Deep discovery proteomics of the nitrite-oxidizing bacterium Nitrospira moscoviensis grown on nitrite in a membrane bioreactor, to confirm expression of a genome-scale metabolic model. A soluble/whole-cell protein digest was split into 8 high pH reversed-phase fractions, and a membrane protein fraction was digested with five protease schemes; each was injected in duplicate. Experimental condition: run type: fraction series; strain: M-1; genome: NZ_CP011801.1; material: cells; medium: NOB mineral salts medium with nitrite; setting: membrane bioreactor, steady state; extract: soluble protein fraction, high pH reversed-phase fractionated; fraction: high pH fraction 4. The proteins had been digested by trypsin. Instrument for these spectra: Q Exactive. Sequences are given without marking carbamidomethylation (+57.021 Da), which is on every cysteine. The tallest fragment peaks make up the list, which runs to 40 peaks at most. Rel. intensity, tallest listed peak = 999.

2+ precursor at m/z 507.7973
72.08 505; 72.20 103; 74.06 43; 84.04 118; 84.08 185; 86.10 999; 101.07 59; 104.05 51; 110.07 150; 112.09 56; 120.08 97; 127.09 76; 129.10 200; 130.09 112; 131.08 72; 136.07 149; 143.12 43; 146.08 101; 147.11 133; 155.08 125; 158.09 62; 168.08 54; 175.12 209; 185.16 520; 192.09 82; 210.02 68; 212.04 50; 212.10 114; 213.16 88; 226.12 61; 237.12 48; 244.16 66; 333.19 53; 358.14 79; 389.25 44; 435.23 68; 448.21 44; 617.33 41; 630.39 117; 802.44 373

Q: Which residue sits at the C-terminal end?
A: That is arginine (R).

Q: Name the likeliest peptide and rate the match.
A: VIGDQITLR (confidence 98%)

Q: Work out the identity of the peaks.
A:
  72.08 immonium V
  74.06 immonium T
  84.04 immonium Q-17
  86.10 immonium L/I
  101.07 immonium Q
  112.09 immonium R-17
  158.09 y1-17
  175.12 y1
  185.16 a2
  213.16 b2
  389.25 y3
  630.39 y5
  802.44 y7

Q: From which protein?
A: Putative Amidase enhancer protein LytB (NITMOv2_0864, A0A0K2G8W1), residues 82 to 90.

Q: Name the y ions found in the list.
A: y1, y3, y5 and y7.

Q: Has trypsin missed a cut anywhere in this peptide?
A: Zero.

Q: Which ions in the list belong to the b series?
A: b2.